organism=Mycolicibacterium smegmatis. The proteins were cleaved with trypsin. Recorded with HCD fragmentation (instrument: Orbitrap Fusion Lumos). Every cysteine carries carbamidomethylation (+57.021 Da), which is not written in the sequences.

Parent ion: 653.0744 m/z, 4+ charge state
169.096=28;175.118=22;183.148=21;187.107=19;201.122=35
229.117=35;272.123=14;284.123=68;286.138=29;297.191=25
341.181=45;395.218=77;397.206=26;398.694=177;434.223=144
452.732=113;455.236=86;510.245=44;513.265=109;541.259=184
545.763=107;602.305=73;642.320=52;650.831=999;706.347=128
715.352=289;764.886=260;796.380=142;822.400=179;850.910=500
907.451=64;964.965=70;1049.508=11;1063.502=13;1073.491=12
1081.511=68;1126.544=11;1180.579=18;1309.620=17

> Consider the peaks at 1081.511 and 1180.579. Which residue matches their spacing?
Observed 99.068, residue mass 99.068, matched to valine (V).

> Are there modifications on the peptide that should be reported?
No modification to report.

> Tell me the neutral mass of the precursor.
2608.268 Da, found by subtracting 1.00728 from the m/z and multiplying the difference by 4.

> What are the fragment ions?
175.118 → y1
395.218 → y7^2
452.732 → y8^2
510.245 → y9^2
545.763 → y10^2
602.305 → y11^2
650.831 → y12^2
434.223 → y12^3
715.352 → y13^2
764.886 → y14^2
822.400 → y15^2
850.910 → y16^2
907.451 → y17^2
964.965 → y18^2
169.096 → b2
297.191 → b3
513.265 → b5
341.181 → b7^2
796.380 → b8
398.694 → b8^2
455.236 → b9^2
1081.511 → b11
541.259 → b11^2
1180.579 → b12
1309.620 → b13
1073.491 → y10-NH3
642.320 → y12-NH3^2
706.347 → y13-H2O^2
1063.502 → b11-H2O
201.122 → int. DL-CO
229.117 → int. DL
272.123 → int. GDV
284.123 → int. DPA
286.138 → int. DLG
397.206 → int. PADL

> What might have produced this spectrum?
PAKTDPADLGDVEPLADDTASQARR
Probability correct: 99%
Other candidates: none found

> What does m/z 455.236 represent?
Identity of m/z 455.236: b9^2 - the first 9 residues (PAKTDPADL), charge 2+.